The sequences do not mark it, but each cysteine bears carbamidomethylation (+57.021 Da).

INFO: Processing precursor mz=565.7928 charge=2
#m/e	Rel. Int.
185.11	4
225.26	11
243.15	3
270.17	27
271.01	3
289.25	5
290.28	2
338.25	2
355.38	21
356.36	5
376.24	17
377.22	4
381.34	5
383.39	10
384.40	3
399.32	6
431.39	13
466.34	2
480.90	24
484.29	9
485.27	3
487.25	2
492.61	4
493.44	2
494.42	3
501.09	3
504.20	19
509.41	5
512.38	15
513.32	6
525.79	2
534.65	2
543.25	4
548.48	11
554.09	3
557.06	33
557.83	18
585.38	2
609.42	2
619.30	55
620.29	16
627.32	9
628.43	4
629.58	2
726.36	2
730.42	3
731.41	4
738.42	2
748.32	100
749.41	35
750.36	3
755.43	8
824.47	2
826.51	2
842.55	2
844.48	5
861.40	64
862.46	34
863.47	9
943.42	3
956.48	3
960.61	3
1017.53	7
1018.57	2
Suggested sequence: LGVIEDQSNR
Estimated confidence: 99%
Formula: C46H79N15O18; Precursor error: -1.5 ppm; Matched intensity: 83%; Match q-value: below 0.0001; Order not fixed by the main ion series: none
Explained peaks:
y2 289.25
y3 376.24
y4 504.20
y5 619.30
y6 748.32
y7 861.40
y7++ 431.39
y8 960.61
y8++ 480.90
y9 1017.53
y9++ 509.41
b3 270.17
b4 383.39
b5 512.38
b6 627.32
b7 755.43
b8 842.55
b9 956.48
y4-NH3 487.25
y6-H2O 730.42
y6-NH3 731.41
y7-NH3 844.48
y8-NH3 943.42
b5-H2O 494.42
b6-H2O 609.42
b7-NH3 738.42
b8-H2O 824.47
a4 355.38
a5 484.29
precursor-H2O++ 557.06
y3 M+1 377.22
b4 M+1 384.40
b5 M+1 513.32
y5 M+1 620.29
b6 M+1 628.43
y6 M+1 749.41
y7 M+1 862.46
y9 M+1 1018.57

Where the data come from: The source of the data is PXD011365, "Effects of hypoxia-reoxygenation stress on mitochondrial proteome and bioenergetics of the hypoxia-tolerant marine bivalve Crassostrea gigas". Taxonomy: Magallana gigas. The sample: material: gill mitochondria; extract: phosphoprotein-enriched mitochondrial proteins. For digestion, trypsin was used. The fragment scans are low resolution (about ±0.5 m/z).